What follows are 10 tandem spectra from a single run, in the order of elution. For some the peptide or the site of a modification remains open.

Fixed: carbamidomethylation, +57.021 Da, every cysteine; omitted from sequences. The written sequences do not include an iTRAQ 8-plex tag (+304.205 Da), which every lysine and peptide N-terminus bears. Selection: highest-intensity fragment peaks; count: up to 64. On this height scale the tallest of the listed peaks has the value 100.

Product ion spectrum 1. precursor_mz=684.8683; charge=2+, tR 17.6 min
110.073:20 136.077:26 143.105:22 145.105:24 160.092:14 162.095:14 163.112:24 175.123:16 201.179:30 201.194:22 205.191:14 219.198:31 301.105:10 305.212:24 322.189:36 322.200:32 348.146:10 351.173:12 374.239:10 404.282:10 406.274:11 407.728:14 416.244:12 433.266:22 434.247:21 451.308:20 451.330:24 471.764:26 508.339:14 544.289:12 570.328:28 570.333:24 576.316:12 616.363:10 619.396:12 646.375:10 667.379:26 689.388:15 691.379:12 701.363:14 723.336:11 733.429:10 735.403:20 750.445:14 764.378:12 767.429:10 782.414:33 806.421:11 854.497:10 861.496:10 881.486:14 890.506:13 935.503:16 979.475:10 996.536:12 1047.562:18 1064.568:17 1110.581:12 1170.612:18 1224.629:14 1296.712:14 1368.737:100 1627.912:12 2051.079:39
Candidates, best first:
* EVLSQADFR, 90%
Annotation: 305.212: tag ion | 322.189: y2+ | 434.247: b1+ | 723.336: y6+ | 733.429: b4+ | 861.496: b5+ | 935.503: y8+ | 1047.562: b7+ | 1368.737: parent+

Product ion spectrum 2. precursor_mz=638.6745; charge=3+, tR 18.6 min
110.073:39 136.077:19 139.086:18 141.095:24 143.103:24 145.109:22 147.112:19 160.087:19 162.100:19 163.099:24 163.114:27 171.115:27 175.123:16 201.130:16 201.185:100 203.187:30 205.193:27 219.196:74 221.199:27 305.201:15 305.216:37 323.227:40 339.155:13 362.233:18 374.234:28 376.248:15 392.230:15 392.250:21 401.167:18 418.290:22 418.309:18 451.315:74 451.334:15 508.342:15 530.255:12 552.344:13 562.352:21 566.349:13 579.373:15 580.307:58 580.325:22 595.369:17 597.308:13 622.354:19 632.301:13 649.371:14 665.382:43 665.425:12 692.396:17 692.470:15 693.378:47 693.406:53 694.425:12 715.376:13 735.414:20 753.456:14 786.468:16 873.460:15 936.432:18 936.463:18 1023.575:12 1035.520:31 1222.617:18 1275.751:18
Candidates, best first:
* SMGLPTSDELQK, 99%
Annotation: 305.216: tag ion | 392.250: b1+ | 451.315: y1+ | 562.352: y2-NH3+ | 579.373: y2+ | 580.307: b3+ | 692.470: y3+ | 693.378: b4+ | 1023.575: y6+ | 1222.617: b9+

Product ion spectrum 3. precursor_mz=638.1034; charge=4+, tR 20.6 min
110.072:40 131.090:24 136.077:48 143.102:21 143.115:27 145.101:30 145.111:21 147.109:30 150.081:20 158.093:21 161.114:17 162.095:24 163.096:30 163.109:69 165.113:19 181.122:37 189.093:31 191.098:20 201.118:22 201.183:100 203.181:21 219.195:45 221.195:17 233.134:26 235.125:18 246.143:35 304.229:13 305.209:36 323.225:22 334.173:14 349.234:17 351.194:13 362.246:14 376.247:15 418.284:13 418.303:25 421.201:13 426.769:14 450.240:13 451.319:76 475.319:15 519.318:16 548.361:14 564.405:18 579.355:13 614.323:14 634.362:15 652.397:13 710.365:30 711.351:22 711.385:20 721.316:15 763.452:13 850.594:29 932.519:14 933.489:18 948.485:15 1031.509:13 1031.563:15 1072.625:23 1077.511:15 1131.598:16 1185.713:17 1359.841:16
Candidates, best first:
* IKPAVNQIETHPYFQR, 60%
Annotation: 110.072: imm H | 136.077: imm Y | 158.093: y1-NH3+ | 418.303: b1+ | 450.240: y3+ | 710.365: y5+ | 711.385: y15+++ | 850.594: b2+ | 948.485: y7+ | 1077.511: y8+ | 1359.841: b7+

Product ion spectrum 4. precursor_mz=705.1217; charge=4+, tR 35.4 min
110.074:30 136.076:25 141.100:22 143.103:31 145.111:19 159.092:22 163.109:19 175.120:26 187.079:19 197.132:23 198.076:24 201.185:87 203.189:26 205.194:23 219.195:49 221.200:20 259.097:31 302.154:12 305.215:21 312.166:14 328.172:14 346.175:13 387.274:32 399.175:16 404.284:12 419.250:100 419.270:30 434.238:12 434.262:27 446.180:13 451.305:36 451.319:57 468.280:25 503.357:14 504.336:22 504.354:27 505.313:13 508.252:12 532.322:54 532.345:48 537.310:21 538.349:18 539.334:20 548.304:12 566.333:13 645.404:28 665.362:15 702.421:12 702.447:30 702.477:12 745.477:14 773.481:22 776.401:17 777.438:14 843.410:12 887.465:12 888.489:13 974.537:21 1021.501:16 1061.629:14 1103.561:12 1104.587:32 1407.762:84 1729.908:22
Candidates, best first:
* NLLGAEGEPTFVNHFYWSK, 90%
Annotation: 136.076: imm Y | 159.092: imm W | 305.215: tag ion | 346.175: internal PTF | 419.250: b1+ | 451.319: y1+ | 504.336: a2+ | 532.345: b2+ | 538.349: y2+ | 702.447: b4+ | 773.481: b5+ | 1729.908: y11+

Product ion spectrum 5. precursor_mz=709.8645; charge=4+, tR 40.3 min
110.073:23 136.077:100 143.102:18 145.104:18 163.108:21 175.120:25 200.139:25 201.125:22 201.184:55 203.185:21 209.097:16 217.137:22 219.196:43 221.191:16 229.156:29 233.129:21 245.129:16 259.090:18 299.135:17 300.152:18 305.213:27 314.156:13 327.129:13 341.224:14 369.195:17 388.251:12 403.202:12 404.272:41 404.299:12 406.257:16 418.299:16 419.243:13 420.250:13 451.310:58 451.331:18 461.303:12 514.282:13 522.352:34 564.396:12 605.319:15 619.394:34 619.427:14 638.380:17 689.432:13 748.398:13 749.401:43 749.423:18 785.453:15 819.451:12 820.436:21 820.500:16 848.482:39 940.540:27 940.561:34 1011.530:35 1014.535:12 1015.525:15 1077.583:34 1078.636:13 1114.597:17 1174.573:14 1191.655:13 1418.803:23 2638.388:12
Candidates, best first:
* TTGGQVYYYYPFSALSDPAK, 90%
Annotation: 136.077: imm Y | 406.257: b1+ | 451.310: y1+ | 522.352: y2+ | 619.394: y3+ | 749.401: b5+ | 848.482: b6+ | 1011.530: b7+ | 1174.573: b8+

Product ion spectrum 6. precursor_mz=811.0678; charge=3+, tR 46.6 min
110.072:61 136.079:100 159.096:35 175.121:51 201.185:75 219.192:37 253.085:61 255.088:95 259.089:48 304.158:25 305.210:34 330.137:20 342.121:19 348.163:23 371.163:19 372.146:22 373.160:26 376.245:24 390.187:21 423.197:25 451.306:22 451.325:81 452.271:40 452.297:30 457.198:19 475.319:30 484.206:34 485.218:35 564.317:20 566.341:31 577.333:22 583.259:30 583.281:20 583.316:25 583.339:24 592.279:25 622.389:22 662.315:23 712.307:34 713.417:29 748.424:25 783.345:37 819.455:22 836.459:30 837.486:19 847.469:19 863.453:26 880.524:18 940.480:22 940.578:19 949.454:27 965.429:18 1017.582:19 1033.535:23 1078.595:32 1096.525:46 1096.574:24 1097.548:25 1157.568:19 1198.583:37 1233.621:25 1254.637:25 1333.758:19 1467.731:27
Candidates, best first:
* FMLDEEEHFQEQLFER, 90%
Annotation: 110.072: imm H | 175.121: y1+ | 304.158: y2+ | 564.317: y4+ | 583.316: b2+ | 940.480: b5+ | 1096.525: y8+ | 1198.583: b7+ | 1233.621: y9+

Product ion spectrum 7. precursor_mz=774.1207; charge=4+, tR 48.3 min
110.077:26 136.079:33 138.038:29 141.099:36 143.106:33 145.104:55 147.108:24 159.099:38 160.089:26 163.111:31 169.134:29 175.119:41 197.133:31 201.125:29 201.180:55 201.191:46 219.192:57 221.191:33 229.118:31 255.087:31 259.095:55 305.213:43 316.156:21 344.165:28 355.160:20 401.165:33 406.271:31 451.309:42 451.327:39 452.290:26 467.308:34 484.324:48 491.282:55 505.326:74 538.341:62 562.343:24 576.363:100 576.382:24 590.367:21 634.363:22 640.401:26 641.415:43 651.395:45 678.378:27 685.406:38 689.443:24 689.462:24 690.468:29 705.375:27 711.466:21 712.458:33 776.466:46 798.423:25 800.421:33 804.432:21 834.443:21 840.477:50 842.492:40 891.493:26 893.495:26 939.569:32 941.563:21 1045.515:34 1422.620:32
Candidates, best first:
* WVDEDEDDGGLGDLDLGGMDFSK, 90%
Annotation: 451.309: y1+ | 491.282: b1+ | 538.341: y2+ | 590.367: b2+ | 685.406: y3+ | 705.375: b3+ | 800.421: y4+ | 834.443: b4+ | 1045.515: y7+ | 1422.620: b10+

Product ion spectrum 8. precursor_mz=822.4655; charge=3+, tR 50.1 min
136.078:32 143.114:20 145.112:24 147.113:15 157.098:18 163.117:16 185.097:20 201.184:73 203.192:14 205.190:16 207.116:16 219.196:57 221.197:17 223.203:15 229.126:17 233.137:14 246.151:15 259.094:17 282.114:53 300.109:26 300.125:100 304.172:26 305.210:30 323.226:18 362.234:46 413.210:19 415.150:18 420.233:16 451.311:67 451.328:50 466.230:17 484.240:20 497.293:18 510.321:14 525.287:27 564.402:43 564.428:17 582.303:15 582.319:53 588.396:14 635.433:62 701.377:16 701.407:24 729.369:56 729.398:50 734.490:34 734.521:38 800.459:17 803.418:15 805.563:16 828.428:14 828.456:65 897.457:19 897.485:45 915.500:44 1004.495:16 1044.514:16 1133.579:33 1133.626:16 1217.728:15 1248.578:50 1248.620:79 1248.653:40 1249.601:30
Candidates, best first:
* GYGFVSFADPSDLAVALK, 99%
Annotation: 136.078: imm Y | 305.210: tag ion | 362.234: b1+ | 451.311: y1+ | 484.240: internal PSDLA | 497.293: a2+ | 564.402: y2+ | 582.319: b3+ | 635.433: y3+ | 729.398: b4+ | 734.521: y4+ | 800.459: a5+ | 828.456: b5+ | 897.485: b6-H2O+ | 915.500: b6+ | 1133.579: b8+ | 1217.728: y9+ | 1248.620: b9+

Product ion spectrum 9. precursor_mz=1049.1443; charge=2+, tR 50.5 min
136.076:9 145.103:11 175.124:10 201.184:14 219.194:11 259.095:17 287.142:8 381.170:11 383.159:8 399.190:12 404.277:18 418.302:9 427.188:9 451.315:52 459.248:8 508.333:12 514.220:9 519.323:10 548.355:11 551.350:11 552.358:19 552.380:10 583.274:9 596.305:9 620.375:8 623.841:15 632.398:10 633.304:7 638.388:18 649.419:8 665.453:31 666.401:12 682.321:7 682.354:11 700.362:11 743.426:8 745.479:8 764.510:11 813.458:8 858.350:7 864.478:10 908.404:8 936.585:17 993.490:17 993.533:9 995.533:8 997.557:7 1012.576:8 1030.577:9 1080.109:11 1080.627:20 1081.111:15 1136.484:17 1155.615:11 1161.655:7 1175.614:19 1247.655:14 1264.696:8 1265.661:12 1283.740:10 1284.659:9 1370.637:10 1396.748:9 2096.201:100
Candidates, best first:
* VDILSESLPFIQK, 90%
Annotation: 404.277: b1+ | 451.315: y1+ | 632.398: b3+ | 745.479: b4+ | 936.585: y5+ | 1030.577: b7-H2O+ | 1161.655: b8+

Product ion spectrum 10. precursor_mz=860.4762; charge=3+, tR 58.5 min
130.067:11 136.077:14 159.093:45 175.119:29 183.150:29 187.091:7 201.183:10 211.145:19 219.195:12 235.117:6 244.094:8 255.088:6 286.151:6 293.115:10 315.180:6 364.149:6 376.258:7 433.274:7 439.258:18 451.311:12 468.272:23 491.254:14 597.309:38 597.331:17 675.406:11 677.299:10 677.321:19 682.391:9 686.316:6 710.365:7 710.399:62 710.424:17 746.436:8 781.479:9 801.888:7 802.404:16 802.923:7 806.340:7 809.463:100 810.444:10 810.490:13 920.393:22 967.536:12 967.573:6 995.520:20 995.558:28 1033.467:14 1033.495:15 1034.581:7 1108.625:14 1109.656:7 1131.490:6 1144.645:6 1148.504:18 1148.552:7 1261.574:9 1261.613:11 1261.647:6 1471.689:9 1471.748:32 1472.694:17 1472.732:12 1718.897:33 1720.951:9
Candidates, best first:
* YELVWIPILDLNEGESTQR, 99%
Annotation: 136.077: imm Y | 159.093: imm W | 175.119: y1+ | 183.150: internal IP-CO | 211.145: internal IP | 244.094: internal NE | 286.151: y2-NH3+ | 468.272: b1+ | 491.254: y4+ | 597.309: b2+ | 677.321: y6+ | 682.391: a3+ | 710.399: b3+ | 809.463: b4+ | 920.393: y8+ | 995.558: b5+ | 1033.495: y9+ | 1108.625: b6+ | 1131.490: y10-NH3+ | 1148.504: y10+ | 1261.613: y11+ | 1471.748: y13+

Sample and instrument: The biological source of the sample is Arachis hypogaea. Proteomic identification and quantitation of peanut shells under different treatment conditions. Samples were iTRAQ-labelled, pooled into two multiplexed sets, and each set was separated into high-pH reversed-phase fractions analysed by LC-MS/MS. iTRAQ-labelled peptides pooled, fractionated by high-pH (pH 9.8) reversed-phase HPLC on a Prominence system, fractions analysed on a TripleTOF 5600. Conditions of this sample: run type: fraction series; material: shell; extract: high-pH reversed-phase peptide fraction; itraq channels: mixed treatment conditions. enzyme=trypsin. The peptides were measured on TripleTOF 5600.